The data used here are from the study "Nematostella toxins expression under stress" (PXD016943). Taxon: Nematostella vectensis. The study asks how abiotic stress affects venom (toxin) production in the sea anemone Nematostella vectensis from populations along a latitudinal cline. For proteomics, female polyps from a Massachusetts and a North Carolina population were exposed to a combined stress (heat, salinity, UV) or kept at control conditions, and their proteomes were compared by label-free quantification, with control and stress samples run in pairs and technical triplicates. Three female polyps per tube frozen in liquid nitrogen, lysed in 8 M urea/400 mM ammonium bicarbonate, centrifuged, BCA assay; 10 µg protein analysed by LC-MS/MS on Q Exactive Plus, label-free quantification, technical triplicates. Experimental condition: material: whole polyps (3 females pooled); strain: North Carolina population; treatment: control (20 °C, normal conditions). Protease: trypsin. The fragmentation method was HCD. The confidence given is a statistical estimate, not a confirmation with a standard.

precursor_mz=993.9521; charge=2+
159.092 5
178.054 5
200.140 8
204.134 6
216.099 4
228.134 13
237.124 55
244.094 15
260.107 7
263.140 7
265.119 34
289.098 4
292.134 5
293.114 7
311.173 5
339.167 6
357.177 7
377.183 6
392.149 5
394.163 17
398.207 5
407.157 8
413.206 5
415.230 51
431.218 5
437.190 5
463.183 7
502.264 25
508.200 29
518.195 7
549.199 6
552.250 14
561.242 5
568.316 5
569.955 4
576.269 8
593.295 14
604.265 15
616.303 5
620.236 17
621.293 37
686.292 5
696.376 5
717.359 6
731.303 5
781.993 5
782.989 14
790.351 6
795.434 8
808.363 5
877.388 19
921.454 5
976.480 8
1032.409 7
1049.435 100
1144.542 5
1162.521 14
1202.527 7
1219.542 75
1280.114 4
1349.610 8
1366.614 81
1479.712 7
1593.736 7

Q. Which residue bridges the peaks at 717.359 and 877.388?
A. Between the peaks lies a gap of 160.029, matching cysteine (C) with carbamidomethylation, for which the residue mass is 160.031.

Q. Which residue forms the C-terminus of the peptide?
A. K (lysine).

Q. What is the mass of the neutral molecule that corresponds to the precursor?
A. Evaluating 2 × (m/z − 1.00728) gives 1985.890 Da.

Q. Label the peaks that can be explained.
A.
200.140	int(NI-CO)
204.134	y2
216.099	int(TN)
228.134	int(NI)
237.124	a2
244.094	int(EN)
265.119	b2
293.114	int(YE)
339.167	int(ENI-H2O)
357.177	int(ENI)
394.163	b3
398.207	y4-NH3
407.157	int(YEN)
415.230	y4
502.264	y5
508.200	b4
593.295	a5
604.265	b5-NH3
616.303	y6
621.293	b5
717.359	y7
808.363	b7-NH3
877.388	y8
1032.409	y10-NH3
1049.435	y10
1162.521	y11
1202.527	y12-NH3
1219.542	y12
1366.614	y13
1479.712	y14
1593.736	y15

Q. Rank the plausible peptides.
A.
  TYENIFGIGDC(cam)TNSPNGK [very high]

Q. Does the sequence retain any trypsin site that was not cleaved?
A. None.

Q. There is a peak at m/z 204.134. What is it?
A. What appears at m/z 204.134 is y2, namely the last 2 residues (GK), charge 1+.